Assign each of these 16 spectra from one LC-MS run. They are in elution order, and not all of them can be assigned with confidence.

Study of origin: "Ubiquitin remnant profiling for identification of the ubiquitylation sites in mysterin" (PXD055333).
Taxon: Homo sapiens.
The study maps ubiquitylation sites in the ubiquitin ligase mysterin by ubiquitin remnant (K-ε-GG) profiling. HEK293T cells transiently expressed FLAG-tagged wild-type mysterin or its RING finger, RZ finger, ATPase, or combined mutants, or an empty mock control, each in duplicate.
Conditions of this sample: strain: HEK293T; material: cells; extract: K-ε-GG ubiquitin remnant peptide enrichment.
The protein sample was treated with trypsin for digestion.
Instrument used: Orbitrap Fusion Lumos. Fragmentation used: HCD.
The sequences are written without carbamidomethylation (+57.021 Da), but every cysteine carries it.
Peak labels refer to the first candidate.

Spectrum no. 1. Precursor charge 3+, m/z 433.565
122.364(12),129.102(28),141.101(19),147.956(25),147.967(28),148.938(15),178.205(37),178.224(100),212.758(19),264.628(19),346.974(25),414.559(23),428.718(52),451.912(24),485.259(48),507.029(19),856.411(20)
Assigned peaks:
y4(2+) 264.628
y7 856.411
y7(2+) 428.718
y8(2+) 485.259
Putative peptide: SK[+114.0429]LSQLHESR
How sure: 90%
Also possible: n/a
Formula: C53H91N19O19
Calculated monoisotopic mass: 1297.6739 Da
Matched intensity: 27%
Order not shown by the fragments: S1-K2, S4-L6, H7-R10

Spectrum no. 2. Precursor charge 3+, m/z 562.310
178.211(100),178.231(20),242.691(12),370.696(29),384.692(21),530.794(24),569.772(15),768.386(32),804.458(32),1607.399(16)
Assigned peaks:
y7 804.458
b6 768.386
b6(2+) 384.692
Putative peptide: FTRPEHLGSSAK[+114.0429]IK
How sure: 55%
Also possible: n/a

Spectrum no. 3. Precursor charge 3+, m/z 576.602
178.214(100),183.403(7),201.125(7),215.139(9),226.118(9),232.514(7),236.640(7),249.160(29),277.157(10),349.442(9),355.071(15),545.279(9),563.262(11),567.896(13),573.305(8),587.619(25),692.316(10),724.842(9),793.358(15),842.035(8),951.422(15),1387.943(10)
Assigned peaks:
y4 563.262
y5 692.316
y6 793.358
y8 951.422
b2 277.157
a2 249.160
Putative peptide: YLEEK[+114.0429]GTTEEVCR
How sure: 90%
Also possible: n/a
Formula: C71H114N20O28S
Calculated monoisotopic mass: 1726.7832 Da
Matched intensity: 26%
Order not shown by the fragments: Y1-L2, E3-K5, G6-T7, E10-R13

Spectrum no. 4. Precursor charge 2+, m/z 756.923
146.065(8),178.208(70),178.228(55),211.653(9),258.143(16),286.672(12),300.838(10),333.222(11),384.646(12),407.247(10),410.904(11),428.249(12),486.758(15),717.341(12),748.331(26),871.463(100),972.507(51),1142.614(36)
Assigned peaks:
y6 871.463
y7 972.507
y7(2+) 486.758
y9 1142.614
b3 258.143
b5 428.249
Putative peptide: ISGLGLTPEQK[+114.0429]QK
How sure: 75%
Also possible: ISGLGLTPEQKQK[+114.0429] (prob. 15%)

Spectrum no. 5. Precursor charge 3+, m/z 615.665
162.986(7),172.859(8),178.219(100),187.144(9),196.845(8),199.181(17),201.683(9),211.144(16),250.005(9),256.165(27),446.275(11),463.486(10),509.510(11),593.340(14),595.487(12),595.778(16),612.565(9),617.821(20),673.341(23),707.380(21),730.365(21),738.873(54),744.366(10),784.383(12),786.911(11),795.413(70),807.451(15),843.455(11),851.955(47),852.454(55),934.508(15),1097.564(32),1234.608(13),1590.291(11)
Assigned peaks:
y3 446.275
y4 593.340
y5 707.380
y7 934.508
y8 1097.564
y9 1234.608
y9(2+) 617.821
y11(2+) 738.873
y12(2+) 795.413
y13(2+) 851.955
b3 256.165
y10-NH3(2+) 673.341
y11-NH3(2+) 730.365
y12-NH3(2+) 786.911
y13-NH3(2+) 843.455
y13(2+) isotope 852.454
Putative peptide: AALLNQHYQVNFK[+114.0429]GK
How sure: 50%
Also possible: AALLNQHYQVNFKGK[+114.0429] (prob. 45%)

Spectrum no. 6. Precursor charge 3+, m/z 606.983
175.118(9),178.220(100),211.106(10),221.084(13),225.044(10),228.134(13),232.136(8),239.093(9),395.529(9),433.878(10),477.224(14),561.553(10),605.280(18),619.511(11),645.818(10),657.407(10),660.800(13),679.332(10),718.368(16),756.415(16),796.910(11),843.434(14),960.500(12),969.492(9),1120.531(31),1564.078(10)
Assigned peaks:
y1 175.118
y4 477.224
y5 605.280
y6 718.368
y7 960.500
y8 1120.531
y10(2+) 645.818
b2 228.134
b2-NH3 211.106
Putative peptide: VQTSIAVCK[+114.0429]LQACAR
How sure: 99%
Also possible: n/a
Formula: C74H131N25O24S2
Calculated monoisotopic mass: 1817.9240 Da
Matched intensity: 33%
Order not shown by the fragments: V1-Q2, T3-I5, A6-V7, A12-A14

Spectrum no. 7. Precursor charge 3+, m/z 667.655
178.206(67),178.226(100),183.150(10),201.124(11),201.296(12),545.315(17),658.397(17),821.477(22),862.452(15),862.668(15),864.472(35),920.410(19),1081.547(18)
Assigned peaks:
y3 545.315
y4 658.397
y7 1081.547
b7 920.410
Putative peptide: ERYDNLEMEYLQK[+114.0429]R
How sure: 90%
Also possible: n/a
Formula: C85H133N25O29S
Calculated monoisotopic mass: 1999.9422 Da
Matched intensity: 19%
Order not shown by the fragments: E1-E7, M8-Y10, Q12-R14

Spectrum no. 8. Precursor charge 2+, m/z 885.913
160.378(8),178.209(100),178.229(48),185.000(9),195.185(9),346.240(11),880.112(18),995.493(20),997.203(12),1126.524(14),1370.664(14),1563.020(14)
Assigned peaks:
y7 995.493
y8 1126.524
y10 1370.664
Putative peptide: VDDAMLMFDK[+114.0429]TTNR
How sure: 60%
Also possible: n/a

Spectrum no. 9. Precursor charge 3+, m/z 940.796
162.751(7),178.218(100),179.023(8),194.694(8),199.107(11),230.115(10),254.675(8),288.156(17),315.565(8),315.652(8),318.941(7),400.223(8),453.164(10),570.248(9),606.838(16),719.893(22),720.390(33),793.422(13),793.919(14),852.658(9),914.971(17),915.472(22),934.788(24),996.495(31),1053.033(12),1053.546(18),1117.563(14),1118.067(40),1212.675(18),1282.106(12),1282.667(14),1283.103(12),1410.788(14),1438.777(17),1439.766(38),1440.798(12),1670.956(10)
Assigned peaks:
y9 1212.675
y9(2+) 606.838
y11 1438.777
y11(2+) 719.893
y12(2+) 793.422
y14(2+) 914.971
y15(2+) 996.495
y16(2+) 1053.033
y17(2+) 1117.563
y5-NH3(2+) 315.652
b5-NH3 570.248
a2 230.115
p-H2O(3+) 934.788
y11(2+) isotope 720.390
y12(2+) isotope 793.919
y14(2+) isotope 915.472
Putative peptide: QETEVELYNEFPEPIK[+114.0429]LDKNDR
How sure: 45%
Also possible: QETEVELYNEFPEPIKLDK[+114.0429]NDR (prob. 45%)

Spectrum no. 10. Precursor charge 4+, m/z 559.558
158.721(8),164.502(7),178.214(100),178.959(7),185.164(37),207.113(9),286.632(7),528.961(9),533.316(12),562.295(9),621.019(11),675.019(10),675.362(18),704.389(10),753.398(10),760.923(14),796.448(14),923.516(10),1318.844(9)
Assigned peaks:
y6 753.398
y8 923.516
y11(2+) 704.389
y12(2+) 760.923
y13(2+) 796.448
y17(3+) 675.019
a2 185.164
Putative peptide: LVSSEQALK[+114.0429]ELGLAEHQLR
How sure: 90%
Also possible: n/a
Formula: C96H163N29O32
Calculated monoisotopic mass: 2234.2019 Da
Matched intensity: 34%
Order not shown by the fragments: L1-V2, S3-Q6, K9-L11, G12-L13, A14-R19

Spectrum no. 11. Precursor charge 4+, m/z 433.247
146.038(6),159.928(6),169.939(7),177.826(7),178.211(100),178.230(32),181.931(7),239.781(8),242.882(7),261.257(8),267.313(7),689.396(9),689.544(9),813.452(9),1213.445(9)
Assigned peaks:
y7 813.452
b5 689.396
Putative peptide: K[+114.0429]LYGLLDPSVFHVK
How sure: 60%
Also possible: n/a

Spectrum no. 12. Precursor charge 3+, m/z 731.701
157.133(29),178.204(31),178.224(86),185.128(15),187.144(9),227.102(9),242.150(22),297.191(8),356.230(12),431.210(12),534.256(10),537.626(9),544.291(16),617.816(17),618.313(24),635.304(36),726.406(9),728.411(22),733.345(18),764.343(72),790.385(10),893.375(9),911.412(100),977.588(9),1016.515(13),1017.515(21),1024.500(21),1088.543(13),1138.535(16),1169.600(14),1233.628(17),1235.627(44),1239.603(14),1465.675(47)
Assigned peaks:
y4 534.256
y5 635.304
y6 764.343
y7 911.412
y8 1024.500
y9 1138.535
y10 1239.603
y12 1465.675
y12(2+) 733.345
b2 185.128
b3 242.150
b6 728.411
b10 1169.600
a2 157.133
internal PE 227.102
internal K[+114.0429]L 356.230
internal GMK[+114.0429] 431.210
internal LGMK[+114.0429] 544.291
Putative peptide: ALGMK[+114.0429]LPETNLFETEETR
How sure: 99%
Also possible: n/a
Formula: C94H153N25O33S
Calculated monoisotopic mass: 2192.0783 Da
Matched intensity: 60%
Order not shown by the fragments: A1-L2, M4-L6, P7-E8, E15-R18

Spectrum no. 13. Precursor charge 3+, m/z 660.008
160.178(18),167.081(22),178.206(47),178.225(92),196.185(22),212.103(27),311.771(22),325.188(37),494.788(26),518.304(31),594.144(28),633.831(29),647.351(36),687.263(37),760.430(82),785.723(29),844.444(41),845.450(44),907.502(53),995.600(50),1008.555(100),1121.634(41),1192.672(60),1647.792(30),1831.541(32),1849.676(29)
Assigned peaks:
y3 518.304
y4 647.351
y5 760.430
y6 907.502
y7 1008.555
y8 1121.634
y9 1192.672
Putative peptide: QMTDPNVALTFLEK[+114.0429]TR
How sure: 90%
Also possible: n/a
Formula: C85H140N24O28S
Calculated monoisotopic mass: 1976.9990 Da
Matched intensity: 38%
Order not shown by the fragments: Q1-V7, K14-R16

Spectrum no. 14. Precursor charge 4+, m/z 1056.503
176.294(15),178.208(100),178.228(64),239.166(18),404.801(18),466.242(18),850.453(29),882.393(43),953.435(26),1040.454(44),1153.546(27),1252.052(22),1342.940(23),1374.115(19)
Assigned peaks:
y3 466.242
y7 882.393
y8 953.435
y9 1040.454
y10 1153.546
b21(2+) 1252.052
Putative peptide: ALEM[+15.9949]SLAETK[+114.0429]PQVPSCQEEEDLALAQALSASEAEYQR
How sure: 60%
Also possible: n/a

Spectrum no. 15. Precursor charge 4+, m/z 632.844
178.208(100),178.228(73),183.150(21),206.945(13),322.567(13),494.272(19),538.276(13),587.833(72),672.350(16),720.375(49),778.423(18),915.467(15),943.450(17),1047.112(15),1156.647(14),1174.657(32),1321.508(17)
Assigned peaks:
y4 494.272
y9 1174.657
y9(2+) 587.833
b7 943.450
y9-H2O 1156.647
a7 915.467
Putative peptide: FKLDEFYIGQIPLK[+114.0429]EVTFAR
How sure: 60%
Also possible: n/a

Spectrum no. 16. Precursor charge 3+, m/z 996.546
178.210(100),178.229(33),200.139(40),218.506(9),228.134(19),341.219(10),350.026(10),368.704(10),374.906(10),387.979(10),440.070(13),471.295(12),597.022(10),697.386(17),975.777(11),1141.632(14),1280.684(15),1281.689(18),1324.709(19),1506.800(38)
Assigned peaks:
y4 471.295
y6 697.386
y10 1280.684
y12 1506.800
b2 228.134
b3 341.219
a2 200.139
y10 isotope 1281.689
Putative peptide: NLISPDLGVVFLNVPENLK[+114.0429]NPEPNIK
How sure: 60%
Also possible: n/a